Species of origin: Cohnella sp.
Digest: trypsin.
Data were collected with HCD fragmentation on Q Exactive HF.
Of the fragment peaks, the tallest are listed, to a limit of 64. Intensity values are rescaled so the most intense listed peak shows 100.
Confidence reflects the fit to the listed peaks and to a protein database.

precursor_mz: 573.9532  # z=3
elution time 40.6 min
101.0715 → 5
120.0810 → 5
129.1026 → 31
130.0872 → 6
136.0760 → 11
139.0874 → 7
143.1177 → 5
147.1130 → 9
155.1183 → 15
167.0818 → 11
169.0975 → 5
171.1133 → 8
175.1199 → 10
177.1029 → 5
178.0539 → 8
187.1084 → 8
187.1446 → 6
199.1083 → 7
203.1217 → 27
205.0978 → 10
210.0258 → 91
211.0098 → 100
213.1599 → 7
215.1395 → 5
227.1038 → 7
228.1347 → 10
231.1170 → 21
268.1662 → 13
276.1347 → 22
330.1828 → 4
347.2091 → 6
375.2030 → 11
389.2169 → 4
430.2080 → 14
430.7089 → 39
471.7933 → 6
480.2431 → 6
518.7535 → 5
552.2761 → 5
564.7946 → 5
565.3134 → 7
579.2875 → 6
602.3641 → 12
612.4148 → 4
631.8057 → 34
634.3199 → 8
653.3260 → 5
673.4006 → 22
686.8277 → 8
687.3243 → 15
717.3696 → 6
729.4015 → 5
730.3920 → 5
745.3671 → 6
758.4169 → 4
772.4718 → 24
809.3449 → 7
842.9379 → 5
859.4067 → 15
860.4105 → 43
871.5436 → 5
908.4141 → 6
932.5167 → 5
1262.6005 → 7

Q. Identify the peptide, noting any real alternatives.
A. VMVQPEKVDDGEAFR, confident, 99%

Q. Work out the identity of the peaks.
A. y1 (175.1199), y5 (579.2875), y7 (809.3449), y8 (908.4141), y9^2 (518.7535), y11 (1262.6005), y11^2 (631.8057), y13^2 (745.3671), b2 (231.1170), b3 (330.1828), y12-H2O^2 (686.8277), y12-NH3^2 (687.3243), a2 (203.1217), imm Q (101.0715), imm F (120.0810)
Probably mixed in: GFAVVAGEIRK (2+, m/z 573.84): y1 (147.1130), b2 (205.0978), b3 (276.1347), b4 (375.2030), y5 (602.3641), y6 (673.4006), y7 (772.4718)